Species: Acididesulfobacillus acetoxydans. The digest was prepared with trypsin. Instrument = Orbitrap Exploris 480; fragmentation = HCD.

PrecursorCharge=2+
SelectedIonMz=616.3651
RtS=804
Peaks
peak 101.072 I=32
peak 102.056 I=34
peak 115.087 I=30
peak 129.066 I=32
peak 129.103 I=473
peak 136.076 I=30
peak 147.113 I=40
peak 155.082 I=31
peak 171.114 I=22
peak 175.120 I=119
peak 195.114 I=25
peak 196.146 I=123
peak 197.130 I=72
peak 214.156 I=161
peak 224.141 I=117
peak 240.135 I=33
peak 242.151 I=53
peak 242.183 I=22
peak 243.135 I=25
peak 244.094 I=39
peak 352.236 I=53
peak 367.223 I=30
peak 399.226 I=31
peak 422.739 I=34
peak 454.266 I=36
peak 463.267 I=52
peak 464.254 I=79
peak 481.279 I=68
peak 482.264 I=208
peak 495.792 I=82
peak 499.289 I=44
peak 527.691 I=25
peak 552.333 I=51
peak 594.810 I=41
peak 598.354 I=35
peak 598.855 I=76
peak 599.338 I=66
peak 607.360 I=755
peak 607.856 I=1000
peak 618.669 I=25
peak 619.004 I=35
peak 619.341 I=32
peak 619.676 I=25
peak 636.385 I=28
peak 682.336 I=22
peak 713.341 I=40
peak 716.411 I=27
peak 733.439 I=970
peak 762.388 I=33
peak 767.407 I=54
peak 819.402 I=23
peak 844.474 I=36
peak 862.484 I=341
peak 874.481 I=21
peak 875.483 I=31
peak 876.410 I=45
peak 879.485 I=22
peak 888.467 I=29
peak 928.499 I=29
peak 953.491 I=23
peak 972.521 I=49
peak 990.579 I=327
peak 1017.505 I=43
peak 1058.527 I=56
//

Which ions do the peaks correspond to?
{"y(1)": 175.120, "y(5)": 636.385, "y(6)": 733.439, "y(6)++": 367.223, "y(7)": 862.484, "y(8)": 990.579, "y(8)++": 495.792, "y(9)++": 552.333, "b(2)": 242.151, "b(4)": 499.289, "y(6)-NH3": 716.411, "y(7)-H2O": 844.474, "y(7)-H2O++": 422.739, "b(2)-H2O": 224.141, "b(3)-H2O": 352.236, "b(4)-H2O": 481.279, "b(4)-NH3": 482.264, "a(1)": 101.072, "a(2)": 214.156, "p-H2O++": 607.360, "p-NH3++": 607.856, "Imm-E": 102.056}

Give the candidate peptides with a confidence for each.
QLKEPSFKVR
How sure: 99%

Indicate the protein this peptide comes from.
Small ribosomal subunit protein uS14 (rpsZ, A0A8S0WLR8), residues 10 to 19.